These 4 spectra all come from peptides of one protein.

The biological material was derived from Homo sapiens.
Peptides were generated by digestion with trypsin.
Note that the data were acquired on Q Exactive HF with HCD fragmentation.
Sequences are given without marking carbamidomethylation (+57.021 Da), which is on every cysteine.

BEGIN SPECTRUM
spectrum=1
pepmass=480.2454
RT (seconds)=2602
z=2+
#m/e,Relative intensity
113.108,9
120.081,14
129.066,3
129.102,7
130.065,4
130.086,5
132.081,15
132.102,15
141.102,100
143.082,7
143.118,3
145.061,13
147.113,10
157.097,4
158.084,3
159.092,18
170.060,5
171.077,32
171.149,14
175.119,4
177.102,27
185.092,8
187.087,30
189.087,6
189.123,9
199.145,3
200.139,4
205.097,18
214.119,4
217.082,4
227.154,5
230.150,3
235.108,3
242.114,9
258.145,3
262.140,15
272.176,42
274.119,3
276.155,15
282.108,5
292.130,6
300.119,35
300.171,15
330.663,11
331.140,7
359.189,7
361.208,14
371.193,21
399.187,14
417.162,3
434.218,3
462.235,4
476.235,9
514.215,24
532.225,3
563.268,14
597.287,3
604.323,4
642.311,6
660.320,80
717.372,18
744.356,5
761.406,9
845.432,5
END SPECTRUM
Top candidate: LWPSDVDK
ID confidence: 0.99
Matched peaks: 129.102 y1-H2O, 130.086 y1-NH3, 147.113 y1, 159.092 Imm-W, 262.140 y2, 272.176 a2, 282.108 internal PSD-H2O, 300.119 internal PSD, 300.171 b2, 330.663 y6 2+, 361.208 y3, 399.187 internal PSDV, 417.162 internal SDVD, 476.235 y4, 514.215 internal PSDVD, 563.268 y5, 642.311 y6-H2O, 660.320 y6

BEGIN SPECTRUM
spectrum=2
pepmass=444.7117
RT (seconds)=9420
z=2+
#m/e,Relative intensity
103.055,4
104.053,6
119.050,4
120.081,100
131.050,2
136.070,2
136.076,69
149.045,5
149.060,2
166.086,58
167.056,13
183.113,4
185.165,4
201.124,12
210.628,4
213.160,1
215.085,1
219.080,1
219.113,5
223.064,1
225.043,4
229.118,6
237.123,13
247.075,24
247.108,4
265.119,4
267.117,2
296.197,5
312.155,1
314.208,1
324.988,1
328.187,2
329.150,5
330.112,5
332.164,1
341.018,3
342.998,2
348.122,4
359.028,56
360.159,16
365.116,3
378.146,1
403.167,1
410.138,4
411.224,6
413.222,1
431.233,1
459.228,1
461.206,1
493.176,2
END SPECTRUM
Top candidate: MDLVTYF
ID confidence: 0.95
Matched peaks: 104.053 Imm-M, 120.081 Imm-F, 136.076 Imm-Y, 166.086 y1, 183.113 internal VT-H2O, 185.165 internal LV-CO, 201.124 internal VT, 213.160 internal LV, 219.080 a2, 229.118 internal DL, 237.123 internal TY-CO, 247.075 b2, 247.108 internal TY-H2O, 265.119 internal TY, 296.197 internal LVT-H2O, 314.208 internal LVT, 328.187 internal DLV, 329.150 y2, 332.164 a3, 360.159 b3, 431.233 a4, 459.228 b4

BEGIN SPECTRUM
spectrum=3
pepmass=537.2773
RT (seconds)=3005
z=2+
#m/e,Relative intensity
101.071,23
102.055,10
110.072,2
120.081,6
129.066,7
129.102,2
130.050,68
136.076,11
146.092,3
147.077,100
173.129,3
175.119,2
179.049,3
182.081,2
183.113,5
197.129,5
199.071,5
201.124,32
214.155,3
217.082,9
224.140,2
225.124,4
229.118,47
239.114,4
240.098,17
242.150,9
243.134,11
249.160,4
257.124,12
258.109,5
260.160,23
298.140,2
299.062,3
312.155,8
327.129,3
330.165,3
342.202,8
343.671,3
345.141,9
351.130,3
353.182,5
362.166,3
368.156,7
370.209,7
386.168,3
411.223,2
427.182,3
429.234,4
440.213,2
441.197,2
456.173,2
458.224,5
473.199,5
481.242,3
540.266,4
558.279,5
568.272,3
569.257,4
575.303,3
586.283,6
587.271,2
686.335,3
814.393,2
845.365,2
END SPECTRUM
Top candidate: VELSEQQLQ
ID confidence: 0.99
Matched peaks: 101.071 Imm-Q, 102.055 Imm-E, 129.066 y1-H2O, 130.050 y1-NH3, 147.077 y1, 199.071 internal SE-H2O, 201.124 a2, 217.082 internal SE, 229.118 b2, 240.098 internal EQ-H2O, 242.150 y2-H2O, 243.134 y2-NH3, 257.124 internal QQ, 258.109 internal EQ, 260.160 y2, 312.155 internal ELS-H2O, 327.129 internal SEQ-H2O, 330.165 internal ELS, 342.202 b3, 345.141 internal SEQ, 368.156 internal EQQ-H2O, 370.209 y3-H2O, 386.168 internal EQQ, 411.223 b4-H2O, 429.234 b4, 458.224 internal LSEQ, 473.199 internal SEQQ, 540.266 b5-H2O, 558.279 b5, 686.335 b6, 814.393 b7

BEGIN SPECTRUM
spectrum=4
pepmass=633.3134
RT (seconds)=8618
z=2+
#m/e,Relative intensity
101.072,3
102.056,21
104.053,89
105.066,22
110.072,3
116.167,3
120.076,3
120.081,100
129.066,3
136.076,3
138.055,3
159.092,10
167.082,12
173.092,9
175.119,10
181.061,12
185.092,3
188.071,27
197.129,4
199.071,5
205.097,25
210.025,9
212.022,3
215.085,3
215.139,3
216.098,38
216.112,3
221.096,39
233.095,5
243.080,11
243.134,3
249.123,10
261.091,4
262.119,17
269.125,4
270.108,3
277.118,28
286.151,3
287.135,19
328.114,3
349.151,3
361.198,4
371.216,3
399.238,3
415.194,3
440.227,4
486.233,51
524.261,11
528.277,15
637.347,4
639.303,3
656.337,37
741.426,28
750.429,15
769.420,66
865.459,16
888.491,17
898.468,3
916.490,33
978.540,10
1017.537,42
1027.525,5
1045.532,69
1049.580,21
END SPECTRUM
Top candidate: ERLEQLFEMA
ID confidence: 0.99
Matched peaks: 101.072 Imm-Q, 102.056 a1, 104.053 Imm-M, 120.081 Imm-F, 215.139 internal LE-CO, 221.096 y2, 233.095 internal EM-CO, 243.080 internal EM-H2O, 243.134 internal LE, 249.123 internal FE-CO, 261.091 internal EM, 269.125 b2-NH3, 277.118 internal FE, 286.151 b2, 399.238 b3, 528.277 b4, 656.337 b5, 741.426 a6, 769.420 b6, 888.491 a7, 916.490 b7, 1017.537 a8, 1027.525 b8-H2O, 1045.532 b8

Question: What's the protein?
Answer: 2',3'-cyclic-nucleotide 3'-phosphodiesterase (CNP, P09543).

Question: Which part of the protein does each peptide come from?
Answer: ERLEQLFEMA (129-138), MDLVTYF (236-242), VELSEQQLQ (300-308), LWPSDVDK (309-316).

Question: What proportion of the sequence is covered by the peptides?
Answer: Coverage = 34/421 residues = 8%.